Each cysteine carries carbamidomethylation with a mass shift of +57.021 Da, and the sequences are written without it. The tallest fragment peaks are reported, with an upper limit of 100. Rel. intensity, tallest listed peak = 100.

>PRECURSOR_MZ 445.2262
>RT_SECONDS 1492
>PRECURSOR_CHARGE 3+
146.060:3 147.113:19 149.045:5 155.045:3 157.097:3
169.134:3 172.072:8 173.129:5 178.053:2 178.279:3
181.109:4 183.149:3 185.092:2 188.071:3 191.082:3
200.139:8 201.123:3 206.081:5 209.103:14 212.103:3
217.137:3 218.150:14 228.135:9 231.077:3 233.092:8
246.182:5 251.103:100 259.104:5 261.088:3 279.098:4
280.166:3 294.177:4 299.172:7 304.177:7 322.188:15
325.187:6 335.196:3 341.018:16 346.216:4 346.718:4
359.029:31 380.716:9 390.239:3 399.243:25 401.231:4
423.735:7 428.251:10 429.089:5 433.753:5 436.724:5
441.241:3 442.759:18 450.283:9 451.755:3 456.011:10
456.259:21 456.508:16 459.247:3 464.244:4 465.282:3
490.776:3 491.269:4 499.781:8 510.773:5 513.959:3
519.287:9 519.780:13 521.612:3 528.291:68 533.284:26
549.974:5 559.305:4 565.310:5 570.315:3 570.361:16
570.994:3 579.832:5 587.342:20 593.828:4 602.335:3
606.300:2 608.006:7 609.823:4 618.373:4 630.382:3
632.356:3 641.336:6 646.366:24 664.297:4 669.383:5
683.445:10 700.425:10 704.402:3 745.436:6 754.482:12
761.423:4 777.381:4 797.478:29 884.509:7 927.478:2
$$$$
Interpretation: DYGNSPLHRFK (very high)
Modified residues: none; Chemical formula: C60H88N18O17; Monoisotopic mass: 1332.6575 Da; Error: -0.5 ppm; Bond coverage: 9 of 10; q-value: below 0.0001; Species: Homo sapiens; Neutral mass: 1332.657 Da; Order not shown by the fragments: R9-F10
Matched peaks: 147.113 (y1) | 450.283 (y3) | 587.342 (y4) | 700.425 (y5) | 797.478 (y6) | 399.243 (y6²⁺) | 884.509 (y7) | 442.759 (y7²⁺) | 499.781 (y8²⁺) | 528.291 (y9²⁺) | 609.823 (y10²⁺) | 279.098 (b2) | 570.315 (y4-NH3) | 433.753 (y7-H2O²⁺) | 490.776 (y8-H2O²⁺) | 491.269 (y8-NH3²⁺) | 519.287 (y9-H2O²⁺) | 519.780 (y9-NH3²⁺) | 261.088 (b2-H2O) | 251.103 (a2) | 157.097 (internal-SP-CO) | 172.072 (internal-GN) | 185.092 (internal-SP) | 259.104 (internal-GNS) | 304.177 (internal-RF)

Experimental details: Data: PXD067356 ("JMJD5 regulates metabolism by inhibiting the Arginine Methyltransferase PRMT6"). Species in the dataset: Homo sapiens and Mus musculus. Sample details: genotype: JMJD5 catalytically dead mutant. The proteins underwent trypsin digestion. The mass spectrometer used was Orbitrap Fusion Lumos, with HCD as the fragmentation method.